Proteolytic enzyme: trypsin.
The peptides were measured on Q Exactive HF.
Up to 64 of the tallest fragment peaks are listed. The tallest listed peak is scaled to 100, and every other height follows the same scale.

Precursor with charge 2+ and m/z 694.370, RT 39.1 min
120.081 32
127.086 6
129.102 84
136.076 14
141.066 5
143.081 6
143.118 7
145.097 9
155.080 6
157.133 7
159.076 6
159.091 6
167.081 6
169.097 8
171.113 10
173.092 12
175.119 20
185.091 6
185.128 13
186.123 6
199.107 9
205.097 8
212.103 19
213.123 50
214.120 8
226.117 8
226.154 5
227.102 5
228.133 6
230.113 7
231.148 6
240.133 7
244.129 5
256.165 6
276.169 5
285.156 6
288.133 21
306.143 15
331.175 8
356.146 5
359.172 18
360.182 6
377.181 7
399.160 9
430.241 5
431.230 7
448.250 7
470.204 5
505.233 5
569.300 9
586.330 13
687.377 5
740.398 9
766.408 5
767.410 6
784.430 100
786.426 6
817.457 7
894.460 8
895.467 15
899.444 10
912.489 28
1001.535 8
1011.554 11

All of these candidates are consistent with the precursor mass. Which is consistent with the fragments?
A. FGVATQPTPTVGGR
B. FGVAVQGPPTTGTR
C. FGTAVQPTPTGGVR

C, FGTAVQPTPTGGVR. The matched b and y ions number 6 for A, 3 for B and 9 for C.

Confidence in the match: 99%
Labelled peaks:
* 120.08 = immonium F
* 175.12 = y1
* 205.10 = b2
* 212.10 = internal-GTA-H2O
* 214.12 = internal-GGV
* 230.11 = internal-GTA
* 288.13 = b3-H2O
* 306.14 = b3
* 359.17 = b4-H2O
* 377.18 = b4
* 569.30 = y6-NH3
* 586.33 = y6
* 687.38 = y7
* 767.41 = y8-NH3
* 784.43 = y8
* 895.47 = y9-NH3
* 912.49 = y9
* 1011.55 = y10